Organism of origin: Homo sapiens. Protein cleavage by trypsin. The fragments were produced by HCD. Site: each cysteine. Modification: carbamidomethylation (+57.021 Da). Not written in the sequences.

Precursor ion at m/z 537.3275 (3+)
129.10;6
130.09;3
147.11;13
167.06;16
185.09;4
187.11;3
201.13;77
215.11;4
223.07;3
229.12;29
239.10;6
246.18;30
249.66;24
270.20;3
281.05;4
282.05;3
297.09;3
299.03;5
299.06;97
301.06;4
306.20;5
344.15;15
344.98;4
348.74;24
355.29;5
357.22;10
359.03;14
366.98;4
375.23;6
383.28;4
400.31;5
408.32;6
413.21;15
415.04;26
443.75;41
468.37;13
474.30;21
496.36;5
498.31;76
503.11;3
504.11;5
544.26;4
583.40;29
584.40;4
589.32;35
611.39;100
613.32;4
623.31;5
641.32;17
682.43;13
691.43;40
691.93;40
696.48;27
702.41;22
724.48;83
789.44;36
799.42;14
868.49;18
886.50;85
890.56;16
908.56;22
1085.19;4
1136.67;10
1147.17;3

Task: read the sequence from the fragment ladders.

The precursor has m/z 537.3275 and charge 3+, which gives a neutral mass of 1608.961 Da.

In the y series, reading runs from the C-terminus and begins at water plus a proton (19.018):
y1 147.11: +128.09 = K
y2 246.18: +99.07 = V
y3 375.23: +129.05 = E
y4 474.30: +99.07 = V
y5 589.32: +115.02 = D
y6 702.41: +113.09 = L/I
y7 789.44: +87.03 = S
y8 886.50: +97.06 = P
What remains between the final y ion and the whole peptide (MH+)? 723.47 = a gap that this step does not resolve

Reading from the N-terminal end, the b series starts at a proton (1.007):
b2 229.12: +228.11 = maybe D + L/I, or E + V, or M + P; order not shown
b4 498.31: +269.19 = maybe L/I + R; order not shown
b5 611.39: +113.08 = L/I
b6 724.48: +113.09 = L/I
b8 908.56: +184.08 = maybe P + S; order not shown
b10 1136.67: +228.11 = maybe D + L/I, or E + V, or M + P; order not shown

From these steps alone: [gap 228.11][gap 269.19]LLPSLDVEVK. Each L may be isoleucine.

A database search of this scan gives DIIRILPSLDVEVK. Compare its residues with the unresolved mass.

DI accounts for the 228.11 gap (calc. 228.111).
IR accounts for the 269.19 gap (calc. 269.185).
Its calculated mass is 1608.945 Da, and the precursor gives 1608.961.

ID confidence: 99%
Annotated peaks: 129.10: y1-H2O | 130.09: y1-NH3 | 147.11: y1 | 185.09: internal PS | 187.11: internal DV-CO | 201.13: a2 | 215.11: internal DV | 229.12: b2 | 246.18: y2 | 249.66: b4(2+) | 270.20: internal IR | 306.20: b5(2+) | 344.15: internal DVE | 357.22: y3-H2O | 375.23: y3 | 383.28: internal IIR | 413.21: internal PSLD | 443.75: y8(2+) | 474.30: y4 | 496.36: internal IIRI | 498.31: b4 | 583.40: a5 | 589.32: y5 | 611.39: b5 | 641.32: internal PSLDVE | 682.43: y12-H2O(2+) | 691.43: y12(2+) | 691.93: y12(2+)+i | 696.48: a6 | 702.41: y6 | 724.48: b6 | 789.44: y7 | 868.49: y8-H2O | 886.50: y8 | 890.56: b8-H2O | 908.56: b8 | 1136.67: b10